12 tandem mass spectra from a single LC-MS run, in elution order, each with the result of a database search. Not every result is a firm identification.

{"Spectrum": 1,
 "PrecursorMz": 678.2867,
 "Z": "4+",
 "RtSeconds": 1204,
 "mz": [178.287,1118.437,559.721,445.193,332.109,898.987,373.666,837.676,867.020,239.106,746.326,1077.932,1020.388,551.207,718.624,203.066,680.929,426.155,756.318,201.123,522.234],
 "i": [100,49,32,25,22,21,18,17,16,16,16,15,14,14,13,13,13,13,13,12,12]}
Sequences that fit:
1) ISDEIIAHC(+57.02)HQC(+57.02)GAPC(+57.02)DSHTNC(+57.02)K 90%
Elemental formula: C107H168N36O39S4; Explained intensity: 52%; Protein: tRNA uridine(34) hydroxylase (trhO, Q8X8P2); Residues the ladder does not order: I1-S2, D3-E4, A7-A14, P15-D17, S18-H19, T20-K23
Annotated peaks:
522.234 y4+
746.326 y6+
373.666 y6++
1118.437 y9+
559.721 y9++
1020.388 y17++
201.123 b2+
445.193 b4+
551.207 y9-NH3++
203.066 internal SD
332.109 internal SDE
426.155 internal C(+57.02)HQ

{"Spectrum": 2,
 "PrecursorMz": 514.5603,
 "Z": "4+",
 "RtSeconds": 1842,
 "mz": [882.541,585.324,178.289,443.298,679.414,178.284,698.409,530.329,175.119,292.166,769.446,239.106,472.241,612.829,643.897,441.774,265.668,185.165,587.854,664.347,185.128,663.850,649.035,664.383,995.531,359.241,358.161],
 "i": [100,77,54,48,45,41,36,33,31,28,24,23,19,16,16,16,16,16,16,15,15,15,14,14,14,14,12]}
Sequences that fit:
1) KVDELLALYKPGVVSPAKK 90%
Elemental formula: C96H163N23O26; Explained intensity: 52%; Protein: DNA adenine methylase (dam, P0AEE9); Residues the ladder does not order: K1-E4, Y9-G12, P16-K19
Annotated peaks:
443.298 y4+
530.329 y5+
265.668 y5++
643.897 y12++
679.414 y13++
472.241 b4+
585.324 b5+
698.409 b6+
769.446 b7+
441.774 b8++
664.383 b12++
185.128 internal LA
292.166 internal YK
358.161 internal DEL

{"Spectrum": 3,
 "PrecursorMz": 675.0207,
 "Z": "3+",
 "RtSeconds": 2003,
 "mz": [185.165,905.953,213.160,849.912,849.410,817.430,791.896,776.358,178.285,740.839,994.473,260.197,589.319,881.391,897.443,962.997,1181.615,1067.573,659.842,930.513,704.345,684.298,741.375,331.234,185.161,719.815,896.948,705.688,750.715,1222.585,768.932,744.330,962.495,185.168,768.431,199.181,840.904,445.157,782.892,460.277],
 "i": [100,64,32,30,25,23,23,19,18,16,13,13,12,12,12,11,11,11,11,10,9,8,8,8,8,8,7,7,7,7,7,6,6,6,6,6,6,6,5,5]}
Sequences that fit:
1) VIIDTYHNHILDEEAIK 99%
Elemental formula: C91H143N23O29; Explained intensity: 74%; Protein: Transcriptional regulator GadE (gadE, P63206); Residues the ladder does not order: I16-K17
Annotated peaks:
260.197 y2+
331.234 y3+
460.277 y4+
589.319 y5+
704.345 y6+
817.430 y7+
930.513 y8+
1067.573 y9+
1181.615 y10+
659.842 y11++
741.375 y12++
791.896 y13++
849.410 y14++
905.953 y15++
962.495 y16++
213.160 b2+
782.892 y13-H2O++
840.904 y14-NH3++
896.948 y15-H2O++
897.443 y15-NH3++
185.165 a2+
445.157 internal DEEA
849.912 y14++ isotope
962.997 y16++ isotope

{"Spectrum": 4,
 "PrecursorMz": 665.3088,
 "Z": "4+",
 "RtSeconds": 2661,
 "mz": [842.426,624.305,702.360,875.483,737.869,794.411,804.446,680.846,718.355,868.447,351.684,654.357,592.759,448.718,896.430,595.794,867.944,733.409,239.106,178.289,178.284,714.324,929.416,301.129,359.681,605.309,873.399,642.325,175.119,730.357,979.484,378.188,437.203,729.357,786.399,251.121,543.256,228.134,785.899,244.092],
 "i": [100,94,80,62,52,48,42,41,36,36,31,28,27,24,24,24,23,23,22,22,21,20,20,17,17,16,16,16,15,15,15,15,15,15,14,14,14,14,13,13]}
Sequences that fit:
1) GTENEDFMFLNLGPNHPSAHGAFR 90%
Elemental formula: C117H168N34O36S; Explained intensity: 42%; Protein: NADH-quinone oxidoreductase subunit C/D (nuoC, Q8XCW9); Residues the ladder does not order: G1-M8, P14-N15, P17-F23
Annotated peaks:
175.119 y1+
842.426 y8+
979.484 y9+
595.794 y11++
624.305 y12++
680.846 y13++
737.869 y14++
794.411 y15++
867.944 y16++
729.357 y14-NH3++
785.899 y15-NH3++
786.399 y15-NH3++ isotope
868.447 y16++ isotope

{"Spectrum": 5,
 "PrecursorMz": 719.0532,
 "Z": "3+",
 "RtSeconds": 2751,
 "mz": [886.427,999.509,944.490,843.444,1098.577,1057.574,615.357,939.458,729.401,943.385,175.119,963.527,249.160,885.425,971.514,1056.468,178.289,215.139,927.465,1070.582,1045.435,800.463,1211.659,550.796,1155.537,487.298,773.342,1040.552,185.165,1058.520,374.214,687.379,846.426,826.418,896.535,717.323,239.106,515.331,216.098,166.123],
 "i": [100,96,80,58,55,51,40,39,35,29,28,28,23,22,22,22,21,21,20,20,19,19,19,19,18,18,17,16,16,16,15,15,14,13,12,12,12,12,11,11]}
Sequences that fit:
1) LDRDSEGLLVLTNNGALQAR 99%
Elemental formula: C90H155N29O32; Explained intensity: 66%; Protein: Ribosomal large subunit pseudouridine synthase E (rluE, Q8X724); Residues the ladder does not order: L1-G7, G15-A16, Q18-A19
Annotated peaks:
175.119 y1+
374.214 y3+
487.298 y4+
615.357 y6+
729.401 y7+
843.444 y8+
944.490 y9+
1057.574 y10+
773.342 b7+
886.427 b8+
999.509 b9+
1098.577 b10+
1211.659 b11+
826.418 y8-NH3+
927.465 y9-NH3+
1040.552 y10-NH3+
971.514 a9+
1070.582 a10+
215.139 internal LT
216.098 internal TN

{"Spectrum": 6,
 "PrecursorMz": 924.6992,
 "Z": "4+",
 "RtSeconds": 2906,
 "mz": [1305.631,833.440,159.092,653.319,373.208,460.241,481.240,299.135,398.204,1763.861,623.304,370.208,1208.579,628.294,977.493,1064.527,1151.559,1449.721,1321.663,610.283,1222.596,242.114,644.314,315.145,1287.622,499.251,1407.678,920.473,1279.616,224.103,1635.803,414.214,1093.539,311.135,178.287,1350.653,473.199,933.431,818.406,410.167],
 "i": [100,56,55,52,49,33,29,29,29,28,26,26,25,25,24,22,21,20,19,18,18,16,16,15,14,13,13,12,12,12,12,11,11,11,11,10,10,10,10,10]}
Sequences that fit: none found

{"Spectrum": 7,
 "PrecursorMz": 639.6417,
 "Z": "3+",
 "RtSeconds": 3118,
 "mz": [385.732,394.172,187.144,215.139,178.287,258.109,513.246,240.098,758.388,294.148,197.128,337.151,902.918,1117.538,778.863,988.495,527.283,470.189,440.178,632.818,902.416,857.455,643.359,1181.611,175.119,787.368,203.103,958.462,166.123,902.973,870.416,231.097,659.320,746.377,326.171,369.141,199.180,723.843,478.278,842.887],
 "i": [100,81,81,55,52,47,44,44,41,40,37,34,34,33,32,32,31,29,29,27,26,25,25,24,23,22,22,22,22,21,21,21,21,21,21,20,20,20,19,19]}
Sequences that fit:
1) ITEQEAQEMVDHLVM(+15.99)K 99%
Elemental formula: C80H133N21O29S2; Explained intensity: 41%; Protein: Formate acetyltransferase 1 (pflB, P09373); Residues the ladder does not order: Q4-Q7, H12-V14, M15-K16
Annotated peaks:
294.148 y2+
643.359 y5+
758.388 y6+
857.455 y7+
988.495 y8+
1117.538 y9+
787.368 y13++
902.416 y15++
215.139 b2+
778.863 y13-NH3++
842.887 y14-H2O++
870.416 y15-CH4SO++
197.128 b2-H2O+
326.171 b3-H2O+
187.144 a2+
902.918 y15++ isotope

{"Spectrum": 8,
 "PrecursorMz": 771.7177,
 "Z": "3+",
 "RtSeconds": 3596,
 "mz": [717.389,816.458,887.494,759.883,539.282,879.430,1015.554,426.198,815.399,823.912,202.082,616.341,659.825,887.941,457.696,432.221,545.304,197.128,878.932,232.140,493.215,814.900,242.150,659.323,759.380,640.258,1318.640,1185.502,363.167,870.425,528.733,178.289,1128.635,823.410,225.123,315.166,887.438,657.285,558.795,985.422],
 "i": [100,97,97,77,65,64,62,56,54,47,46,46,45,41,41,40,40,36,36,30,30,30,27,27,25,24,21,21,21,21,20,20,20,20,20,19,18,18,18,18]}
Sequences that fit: no peptide assigned

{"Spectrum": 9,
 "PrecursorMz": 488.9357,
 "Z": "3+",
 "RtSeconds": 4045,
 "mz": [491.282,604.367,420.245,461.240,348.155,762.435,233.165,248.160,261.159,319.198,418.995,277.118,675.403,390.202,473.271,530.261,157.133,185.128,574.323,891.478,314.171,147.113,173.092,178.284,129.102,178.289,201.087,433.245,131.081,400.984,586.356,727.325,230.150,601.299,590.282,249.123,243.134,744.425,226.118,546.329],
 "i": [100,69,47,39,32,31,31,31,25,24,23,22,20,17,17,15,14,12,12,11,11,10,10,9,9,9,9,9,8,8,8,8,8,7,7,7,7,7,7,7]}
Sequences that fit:
1) IFEALESALATATK 99%
Elemental formula: C66H109N15O22; Explained intensity: 87%; Protein: Transcription termination/antitermination protein NusA (nusA, P0AFF8); Residues the ladder does not order: I1-F2
Annotated peaks:
147.113 y1+
248.160 y2+
319.198 y3+
420.245 y4+
491.282 y5+
604.367 y6+
675.403 y7+
762.435 y8+
891.478 y9+
261.159 b2+
390.202 b3+
461.240 b4+
574.323 b5+
129.102 y1-H2O+
230.150 y2-H2O+
473.271 y5-H2O+
586.356 y6-H2O+
744.425 y8-H2O+
233.165 a2+
433.245 a4+
546.329 a5+
157.133 internal AL-CO
173.092 internal AT
185.128 internal AL
201.087 internal EA
243.134 internal LE
249.123 internal FE-CO
277.118 internal FE
314.171 internal EAL
348.155 internal FEA

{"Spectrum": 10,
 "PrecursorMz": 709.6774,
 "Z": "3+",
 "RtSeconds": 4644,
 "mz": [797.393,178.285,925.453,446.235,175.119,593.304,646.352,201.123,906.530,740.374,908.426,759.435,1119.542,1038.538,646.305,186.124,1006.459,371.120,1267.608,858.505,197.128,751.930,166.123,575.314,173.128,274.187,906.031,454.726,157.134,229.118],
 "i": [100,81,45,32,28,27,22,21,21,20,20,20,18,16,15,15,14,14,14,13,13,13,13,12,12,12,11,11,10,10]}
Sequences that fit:
1) GLTNMALDDSALQGFFGVDR 90%
Elemental formula: C92H143N25O31S; Explained intensity: 48%; Protein: Outer membrane protein assembly factor BamD (bamD, P0AC04); Residues the ladder does not order: G1-A11, G17-D19
Annotated peaks:
175.119 y1+
446.235 y4+
593.304 y5+
740.374 y6+
797.393 y7+
925.453 y8+
1038.538 y9+
908.426 y8-NH3+
201.123 internal LD-CO
229.118 internal LD

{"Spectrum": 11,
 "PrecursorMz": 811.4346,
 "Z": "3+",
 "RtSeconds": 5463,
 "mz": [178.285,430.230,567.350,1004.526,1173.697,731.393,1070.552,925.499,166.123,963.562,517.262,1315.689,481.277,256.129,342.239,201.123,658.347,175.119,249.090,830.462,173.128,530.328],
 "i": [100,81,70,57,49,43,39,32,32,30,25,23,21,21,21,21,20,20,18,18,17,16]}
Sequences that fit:
1) LGVENDIALLNYLSSVTLSPADK 90%
Elemental formula: C108H178N26O37; Explained intensity: 39%; Protein: Transcriptional regulatory protein RcsB (rcsB, P69409); Residues the ladder does not order: L1-L9, L10-Y12, T17-L18, P20-K23
Annotated peaks:
430.230 y4+
517.262 y5+
731.393 y7+
830.462 y8+
1004.526 y10+
925.499 b9+
1315.689 b12+
256.129 internal SPA

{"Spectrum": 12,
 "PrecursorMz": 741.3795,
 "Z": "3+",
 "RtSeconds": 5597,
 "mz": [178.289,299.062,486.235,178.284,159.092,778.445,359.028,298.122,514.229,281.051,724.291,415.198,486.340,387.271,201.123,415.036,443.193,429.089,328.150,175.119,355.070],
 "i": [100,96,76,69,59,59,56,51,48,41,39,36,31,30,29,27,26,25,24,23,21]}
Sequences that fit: unknown

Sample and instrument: This sample is of Escherichia coli origin. Digestion enzyme: trypsin. These spectra were measured on Orbitrap Fusion Lumos.